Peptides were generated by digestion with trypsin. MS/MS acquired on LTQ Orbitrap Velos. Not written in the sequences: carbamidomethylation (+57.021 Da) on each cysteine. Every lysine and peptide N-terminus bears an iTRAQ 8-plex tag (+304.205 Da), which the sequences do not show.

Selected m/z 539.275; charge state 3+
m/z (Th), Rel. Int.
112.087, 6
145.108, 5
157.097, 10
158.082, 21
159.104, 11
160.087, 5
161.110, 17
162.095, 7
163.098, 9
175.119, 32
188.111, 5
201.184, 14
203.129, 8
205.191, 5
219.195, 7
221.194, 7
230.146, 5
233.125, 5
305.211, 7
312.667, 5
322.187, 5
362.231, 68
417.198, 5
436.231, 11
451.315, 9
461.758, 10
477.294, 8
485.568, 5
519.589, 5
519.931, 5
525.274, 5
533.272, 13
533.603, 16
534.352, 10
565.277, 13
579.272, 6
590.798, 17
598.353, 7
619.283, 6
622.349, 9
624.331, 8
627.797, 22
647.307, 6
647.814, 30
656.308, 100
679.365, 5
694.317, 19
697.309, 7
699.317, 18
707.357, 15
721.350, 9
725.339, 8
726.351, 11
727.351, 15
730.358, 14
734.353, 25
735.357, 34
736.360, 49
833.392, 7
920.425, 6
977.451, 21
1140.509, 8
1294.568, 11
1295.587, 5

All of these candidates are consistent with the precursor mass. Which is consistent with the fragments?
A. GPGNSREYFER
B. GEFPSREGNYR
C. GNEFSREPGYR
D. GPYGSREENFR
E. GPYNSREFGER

It is D, GPYGSREENFR.

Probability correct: 99%
Fragment ions: 112.087: R-NH3 immonium | 175.119: y1 | 305.211: cleaved tag | 322.187: y2 | 362.231: b1 | 417.198: y6-NH3(2+) | 436.231: y3 | 461.758: b6(2+) | 533.272: parent-H2O(3+) | 533.603: parent-NH3(3+) | 565.277: y4 | 579.272: y9(2+) | 590.798: b8(2+) | 619.283: y10-NH3(2+) | 622.349: b3 | 627.797: y10(2+) | 647.814: b9(2+) | 679.365: b4 | 694.317: y5 | 721.350: b10(2+) | 833.392: y6-NH3 | 920.425: y7-NH3 | 977.451: y8-NH3 | 1140.509: y9-NH3